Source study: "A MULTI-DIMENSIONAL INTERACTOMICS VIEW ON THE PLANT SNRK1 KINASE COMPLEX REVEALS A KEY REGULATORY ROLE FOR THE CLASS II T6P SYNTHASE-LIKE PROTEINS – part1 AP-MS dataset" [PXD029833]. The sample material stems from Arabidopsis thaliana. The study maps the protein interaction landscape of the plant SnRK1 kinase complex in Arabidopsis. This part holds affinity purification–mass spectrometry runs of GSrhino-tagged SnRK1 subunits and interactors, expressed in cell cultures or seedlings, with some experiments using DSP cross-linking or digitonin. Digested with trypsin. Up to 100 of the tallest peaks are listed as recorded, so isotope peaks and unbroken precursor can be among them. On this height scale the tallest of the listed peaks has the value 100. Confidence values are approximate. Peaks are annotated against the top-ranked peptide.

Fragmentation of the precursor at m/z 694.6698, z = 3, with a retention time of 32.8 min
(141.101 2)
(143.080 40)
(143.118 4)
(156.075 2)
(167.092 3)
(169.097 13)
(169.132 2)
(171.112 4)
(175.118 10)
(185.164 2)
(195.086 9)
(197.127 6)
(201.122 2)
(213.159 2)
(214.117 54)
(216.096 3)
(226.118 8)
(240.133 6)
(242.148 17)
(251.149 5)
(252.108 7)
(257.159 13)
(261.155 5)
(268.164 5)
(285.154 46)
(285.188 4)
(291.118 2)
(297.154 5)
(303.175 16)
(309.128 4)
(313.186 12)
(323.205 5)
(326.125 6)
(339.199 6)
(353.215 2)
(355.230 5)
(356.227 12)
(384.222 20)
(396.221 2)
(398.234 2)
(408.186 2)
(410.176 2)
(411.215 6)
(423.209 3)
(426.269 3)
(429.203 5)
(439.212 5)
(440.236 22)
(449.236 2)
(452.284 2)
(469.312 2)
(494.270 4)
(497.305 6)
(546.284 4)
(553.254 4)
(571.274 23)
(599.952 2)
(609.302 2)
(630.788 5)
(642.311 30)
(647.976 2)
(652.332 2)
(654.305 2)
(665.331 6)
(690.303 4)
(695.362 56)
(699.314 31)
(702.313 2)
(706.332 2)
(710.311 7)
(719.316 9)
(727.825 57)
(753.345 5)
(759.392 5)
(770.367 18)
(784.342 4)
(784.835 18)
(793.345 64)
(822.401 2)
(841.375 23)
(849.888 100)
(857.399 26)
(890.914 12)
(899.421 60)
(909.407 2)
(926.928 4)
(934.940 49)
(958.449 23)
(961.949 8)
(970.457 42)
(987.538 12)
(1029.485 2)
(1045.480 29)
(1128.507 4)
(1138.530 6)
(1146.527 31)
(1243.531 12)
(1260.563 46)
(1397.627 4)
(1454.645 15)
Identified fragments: 175.118 is y(1) +R, 303.175 is y(2) +Q, 440.236 is y(3) +H, 571.274 is y(4) +M, 642.311 is y(5) +A, 770.367 is y(6) +Q, 857.399 is y(7) +S, 429.203 is y(7)^2, 958.449 is y(8) +T, 1045.480 is y(9) +S, 1146.527 is y(10) +T, 1260.563 is y(11) +N, 630.788 is y(11)^2, 1397.627 is y(12) +H, 699.314 is y(12)^2, 1454.645 is y(13) +G, 727.825 is y(13)^2, 793.345 is y(14)^2 +M, 849.888 is y(15)^2 +L, 899.421 is y(16)^2 +V, 934.940 is y(17)^2 +A, 970.457 is y(18)^2 +A, 143.080 is b(2) +AA, 214.117 is b(3) +A, 285.154 is b(4) +A, 384.222 is b(5) +V, 497.305 is b(6) +L, 423.209 is y(3)-NH3, 753.345 is y(6)-NH3, 1128.507 is y(10)-H2O, 1243.531 is y(11)-NH3, 719.316 is y(13)-NH3^2, 784.342 is y(14)-H2O^2, 784.835 is y(14)-NH3^2, 841.375 is y(15)-NH3^2, 890.914 is y(16)-NH3^2, 961.949 is y(18)-NH3^2, 257.159 is a(4), 356.227 is a(5), 469.312 is a(6), 143.118 is AV-CO internal, 167.092 is GH-CO internal, 171.112 is AV internal, 185.164 is VL-CO internal, 195.086 is GH internal, 213.159 is VL internal, 216.096 is NT internal, 242.148 is AAV internal, 252.108 is HN internal, 309.128 is GHN internal, 313.186 is AAAV internal, 326.125 is MGH internal, 355.230 is AAVL internal, 410.176 is GHNT internal, 439.212 is LMGH internal
Best candidate: AAAAVLMGHNTSTSQAMHQR
Probability: 0.99
Competing matches: n/a
Theoretical neutral mass: 2080.9895 Da | Precursor mass error: -0.9 ppm | Measured neutral mass: 2080.988 Da | Peptide ends: one end was not made by the enzyme